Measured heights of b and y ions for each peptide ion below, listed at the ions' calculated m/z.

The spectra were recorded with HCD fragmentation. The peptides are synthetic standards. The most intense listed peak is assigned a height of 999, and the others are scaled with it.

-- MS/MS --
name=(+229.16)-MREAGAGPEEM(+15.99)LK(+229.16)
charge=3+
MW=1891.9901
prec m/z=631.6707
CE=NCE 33
mass/charge        RelativeIntensity  label
259.160            60                 b2^2
323.681            60                 b3^2
376.276            869                y1
423.229            140                b6^2
451.739            330                b7^2
489.360            739                y2
496.270            140                y6^2
500.266            260                b8^2
564.787            999                b9^2
629.308            979                b10^2
636.395            220                y3
702.826            310                b11^2
765.438            230                y4
774.413            70                 b5
845.450            230                b6
902.472            260                b7
1128.567           90                 b9
1257.609           50                 b10

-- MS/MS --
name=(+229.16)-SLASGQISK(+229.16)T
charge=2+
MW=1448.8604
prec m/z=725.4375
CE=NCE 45
mass/charge        RelativeIntensity  label
317.202            999                b1
430.286            719                b2
477.323            210                y2
501.323            539                b3
564.355            340                y3
588.355            370                b4
645.377            280                b5
677.440            160                y4
773.435            659                b6
862.520            70                 y6
886.520            100                b7
949.552            70                 y7
973.552            100                b8
1020.589           90                 y8

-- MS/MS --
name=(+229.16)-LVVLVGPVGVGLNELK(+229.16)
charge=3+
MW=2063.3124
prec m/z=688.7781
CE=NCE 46
mass/charge        RelativeIntensity  label
343.254            330                b1
376.276            589                y1
442.323            519                b2
489.360            350                y2
501.313            20                 y7^2
541.391            939                b3
618.402            140                y3
654.475            999                b4
732.445            200                y4
753.544            350                b5
810.565            679                b6
845.529            30                 y5
902.551            130                y6
1001.619           20                 y7
1006.686           20                 b8
1058.641           30                 y8
1063.708           40                 b9

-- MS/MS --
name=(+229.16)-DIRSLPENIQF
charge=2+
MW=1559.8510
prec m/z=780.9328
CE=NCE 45
mass/charge        RelativeIntensity  label
166.086            470                y1
294.145            90                 y2
345.197            999                b1
407.753            130                b5^2
456.279            180                b6^2
458.281            240                b2
520.801            679                b7^2
577.822            589                b8^2
614.382            140                b3
634.364            50                 b9^2
698.393            30                 b10^2
701.414            70                 b4
814.498            60                 b5
1040.594           110                b7
1154.637           150                b8
1216.668           70                 y10

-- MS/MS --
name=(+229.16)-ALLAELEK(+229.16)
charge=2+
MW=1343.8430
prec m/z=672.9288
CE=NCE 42
mass/charge        RelativeIntensity  label
301.207            999                b1
376.276            509                y1
414.291            929                b2
505.318            280                y2
527.375            549                b3
598.413            360                b4
618.402            290                y3
727.455            480                b5
747.445            190                y4
818.482            280                y5
840.539            120                b6
931.566            170                y6
969.582            90                 b7
1044.650           110                y7

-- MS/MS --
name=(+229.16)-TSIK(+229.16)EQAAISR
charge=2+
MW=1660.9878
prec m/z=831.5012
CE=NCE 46
mass/charge        RelativeIntensity  label
175.119            999                y1
262.151            310                y2
331.218            490                b1
375.235            130                y3
418.250            809                b2
446.272            170                y4
509.321            250                b5^2
517.309            200                y5
531.334            440                b3
573.350            699                b6^2
608.869            450                b7^2
644.387            240                b8^2
645.368            470                y6
774.410            170                y7
888.592            190                b4
1017.634           180                b5
1131.668           260                y8
1145.693           100                b6
1216.730           140                b7
1244.752           160                y9
1287.767           70                 b8
1331.784           150                y10
1487.883           230                b10

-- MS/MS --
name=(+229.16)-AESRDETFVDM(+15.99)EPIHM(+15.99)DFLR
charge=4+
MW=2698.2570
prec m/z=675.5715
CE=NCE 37
mass/charge        RelativeIntensity  label
175.119            210                y1
288.203            40                 y2
301.207            40                 b1
337.195            20                 b4^2
394.709            90                 b5^2
417.700            130                y6^2
430.250            110                b2
435.271            220                y3
459.230            100                b6^2
509.754            80                 b7^2
522.768            110                y8^2
550.298            150                y4
583.288            290                b8^2
632.822            220                b9^2
668.317            50                 b15^3
690.336            999                b10^2
697.334            90                 y5
763.853            120                b11^2
788.410            20                 b5
828.375            250                b12^2
834.393            90                 y6
876.901            40                 b13^2
933.443            50                 b14^2
1044.530           40                 y8
1165.569           20                 b8

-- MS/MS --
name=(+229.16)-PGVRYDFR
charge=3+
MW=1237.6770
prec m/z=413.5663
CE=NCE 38
mass/charge        RelativeIntensity  label
175.119            190                y1
320.211            120                b4^2
322.187            999                y2
384.244            310                b2
401.742            20                 b5^2
437.214            60                 y3
456.738            20                 y7^2
459.256            480                b6^2
483.313            90                 b3
600.278            60                 y4

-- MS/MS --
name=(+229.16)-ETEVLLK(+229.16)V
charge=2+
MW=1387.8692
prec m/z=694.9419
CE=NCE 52
mass/charge        RelativeIntensity  label
359.213            410                b1
460.260            270                b2
475.344            110                y2
588.428            60                 y3
589.303            999                b3
688.371            340                b4
701.512            30                 y4
801.456            90                 b5